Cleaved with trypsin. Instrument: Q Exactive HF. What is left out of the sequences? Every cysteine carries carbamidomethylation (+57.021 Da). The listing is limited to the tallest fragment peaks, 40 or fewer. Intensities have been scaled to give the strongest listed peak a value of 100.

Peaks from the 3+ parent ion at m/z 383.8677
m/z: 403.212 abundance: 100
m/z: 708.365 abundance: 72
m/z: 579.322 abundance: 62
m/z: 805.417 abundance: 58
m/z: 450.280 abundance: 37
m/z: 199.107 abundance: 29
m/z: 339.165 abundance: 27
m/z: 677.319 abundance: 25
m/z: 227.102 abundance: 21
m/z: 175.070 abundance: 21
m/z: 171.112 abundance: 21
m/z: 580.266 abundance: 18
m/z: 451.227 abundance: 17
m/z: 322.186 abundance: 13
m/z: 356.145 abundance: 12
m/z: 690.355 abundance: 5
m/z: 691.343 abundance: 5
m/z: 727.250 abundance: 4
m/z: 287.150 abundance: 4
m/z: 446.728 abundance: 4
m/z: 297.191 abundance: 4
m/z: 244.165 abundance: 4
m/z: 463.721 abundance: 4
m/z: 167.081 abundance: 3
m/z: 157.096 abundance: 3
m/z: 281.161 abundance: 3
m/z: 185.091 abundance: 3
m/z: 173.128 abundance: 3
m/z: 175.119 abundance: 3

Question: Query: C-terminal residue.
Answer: Lysine, i.e. K.

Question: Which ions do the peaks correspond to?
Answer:
157.096: internal-SP-CO
167.081: internal-SP-H2O
171.112: b2
175.070: internal-SS
185.091: internal-SP
199.107: internal-PE-CO
227.102: internal-PE
281.161: y4-H2O++
356.145: internal-PEE
403.212: y6++
446.728: y7++
450.280: y3
579.322: y4
690.355: y5-H2O
691.343: y5-NH3
708.365: y5
805.417: y6

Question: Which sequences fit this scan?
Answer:
* GLSSPEEFRK	99%

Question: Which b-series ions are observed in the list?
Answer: b2.